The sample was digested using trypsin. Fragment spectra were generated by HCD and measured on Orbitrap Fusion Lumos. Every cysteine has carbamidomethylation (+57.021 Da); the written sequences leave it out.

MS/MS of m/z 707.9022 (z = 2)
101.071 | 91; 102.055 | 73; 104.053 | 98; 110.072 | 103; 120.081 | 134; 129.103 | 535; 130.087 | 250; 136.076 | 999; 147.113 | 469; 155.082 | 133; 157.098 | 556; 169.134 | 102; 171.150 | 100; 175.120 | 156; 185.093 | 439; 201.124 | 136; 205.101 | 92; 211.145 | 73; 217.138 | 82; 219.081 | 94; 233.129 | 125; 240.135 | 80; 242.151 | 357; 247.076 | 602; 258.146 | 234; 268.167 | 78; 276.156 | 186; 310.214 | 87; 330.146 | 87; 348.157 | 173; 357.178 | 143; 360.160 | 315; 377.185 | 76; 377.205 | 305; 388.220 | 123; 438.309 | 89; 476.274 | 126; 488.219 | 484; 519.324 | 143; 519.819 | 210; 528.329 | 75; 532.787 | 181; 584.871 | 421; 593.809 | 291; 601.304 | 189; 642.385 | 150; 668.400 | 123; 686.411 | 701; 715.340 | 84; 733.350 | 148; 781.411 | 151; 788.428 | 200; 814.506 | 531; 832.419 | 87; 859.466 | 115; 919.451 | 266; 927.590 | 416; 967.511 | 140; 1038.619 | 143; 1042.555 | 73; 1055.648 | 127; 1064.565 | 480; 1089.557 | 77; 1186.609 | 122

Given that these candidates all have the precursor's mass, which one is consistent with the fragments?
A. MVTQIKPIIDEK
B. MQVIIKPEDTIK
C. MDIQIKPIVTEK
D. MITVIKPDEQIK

C, MDIQIKPIVTEK.

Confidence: very high
Peak annotations: 686.411: y(6), 247.076: b(2), 129.103: y(1)-H2O, 814.506: y(7), 488.219: b(4), 147.113: y(1), 584.871: y(10)++, 927.590: y(8), 242.151: internal IQ, 360.160: b(3), 377.205: y(3), 130.087: y(1)-NH3, 258.146: y(2)-H2O, 519.819: y(9)-NH3++, 601.304: b(5), 276.156: y(2), 642.385: y(11)++, 519.324: y(9)-H2O++, 357.178: internal DIQ, 201.124: internal VT, 1055.648: y(9), 476.274: y(4), 668.400: y(6)-H2O, 104.053: imm. M, 219.081: a(2), 101.071: imm. Q, 438.309: internal KPIV, 310.214: internal PIV, 528.329: y(9)++, 211.145: internal PI, 102.055: imm. E